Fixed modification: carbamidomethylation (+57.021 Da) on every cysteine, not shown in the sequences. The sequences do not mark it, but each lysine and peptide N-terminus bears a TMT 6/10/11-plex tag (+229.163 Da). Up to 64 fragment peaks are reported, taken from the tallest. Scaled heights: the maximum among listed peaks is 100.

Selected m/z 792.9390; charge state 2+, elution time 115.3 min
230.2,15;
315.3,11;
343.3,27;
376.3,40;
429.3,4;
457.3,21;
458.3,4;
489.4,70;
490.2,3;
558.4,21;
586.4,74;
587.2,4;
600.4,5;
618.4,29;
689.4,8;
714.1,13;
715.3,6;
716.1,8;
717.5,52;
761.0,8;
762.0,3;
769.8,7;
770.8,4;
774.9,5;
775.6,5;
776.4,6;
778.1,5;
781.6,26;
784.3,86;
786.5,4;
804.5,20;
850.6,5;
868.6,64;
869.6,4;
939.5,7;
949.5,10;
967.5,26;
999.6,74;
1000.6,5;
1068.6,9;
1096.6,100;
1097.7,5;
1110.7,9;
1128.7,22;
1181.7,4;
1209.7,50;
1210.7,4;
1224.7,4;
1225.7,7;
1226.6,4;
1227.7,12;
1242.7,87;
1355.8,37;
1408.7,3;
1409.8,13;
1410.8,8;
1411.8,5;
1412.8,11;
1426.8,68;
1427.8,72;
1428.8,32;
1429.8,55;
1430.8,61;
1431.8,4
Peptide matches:
1. LNEMSYELK | 99%
Modifications: only the fixed ones
Calculated mass: 1583.8635 Da
Error: -0.0 ppm
Share of listed intensity explained: 68%
Backbone bonds with an ion: 8 of 8
Protein's organism: Homo sapiens
Measured neutral mass: 1583.863 Da
Residues whose order the peaks leave open: none
Interpreted peaks: 315.3 (a1), 343.3 (b1), 376.3 (y1), 429.3 (a2), 457.3 (b2), 458.3 (b2 13C), 489.4 (y2), 558.4 (a3), 586.4 (b3), 587.2 (b3 13C), 600.4 (y3-H2O), 618.4 (y3), 689.4 (a4), 717.5 (b4), 776.4 (a5), 781.6 (y4), 784.3 (p-H2O++), 786.5 (b5-H2O), 804.5 (b5), 850.6 (y5-H2O), 868.6 (y5), 869.6 (y5 13C), 939.5 (a6), 949.5 (b6-H2O), 967.5 (b6), 999.6 (y6), 1000.6 (y6 13C), 1068.6 (a7), 1096.6 (b7), 1097.7 (b7 13C), 1110.7 (y7-H2O), 1128.7 (y7), 1181.7 (a8), 1209.7 (b8), 1210.7 (b8 13C), 1224.7 (y8-H2O), 1225.7 (y8-NH3), 1226.6 (y8-NH3 13C), 1242.7 (y8)

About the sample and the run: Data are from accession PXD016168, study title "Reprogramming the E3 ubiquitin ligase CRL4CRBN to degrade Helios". Sample origin: Homo sapiens. Experimental condition: run type: fraction series; strain: Jurkat; material: cells; health: T-cell acute lymphoblastic leukemia cell line; time: 4 hours; tmt channels: vehicle (DMSO) x3, ALV1 1 µM, ALV2 1 µM; fraction: 22. Digestion enzyme: trypsin. Acquired on Orbitrap Fusion Lumos with CID. MS2 resolution: low (0.5 m/z tolerance).